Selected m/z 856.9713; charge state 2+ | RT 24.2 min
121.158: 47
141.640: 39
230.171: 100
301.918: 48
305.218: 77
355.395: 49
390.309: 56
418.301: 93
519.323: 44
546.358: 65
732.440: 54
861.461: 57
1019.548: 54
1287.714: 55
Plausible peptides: {"(tmtpro)-IQGEEASEK(tmtpro)N": "90%"}
PTMs: a TMTpro tag on the N-terminus and a TMTpro tag on K9
Chemical formula: C60[13C]14H123N15[15N]4O26
Calculated monoisotopic mass: 1711.9238 Da
Precursor mass error: +2.5 ppm
Cleavages seen: 4 of 9
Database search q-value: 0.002
Protein: Calcium uniporter regulatory subunit MCUb, mitochondrial (Mcub, Q810S1)
Position in protein: 336-345
Protein's organism: Mus musculus
Precursor neutral mass: 1711.928 Da
Assigned peaks:
ion	m/z
b1	418.30
b2	546.36
b5	861.46
b7	1019.55
a1	390.31

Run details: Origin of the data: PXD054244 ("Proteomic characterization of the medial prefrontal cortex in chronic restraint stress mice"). The sample under study is from Mus musculus. The sample: material: medial prefrontal cortex. The enzyme used for digestion was trypsin. Acquisition instrument: Orbitrap Fusion Lumos.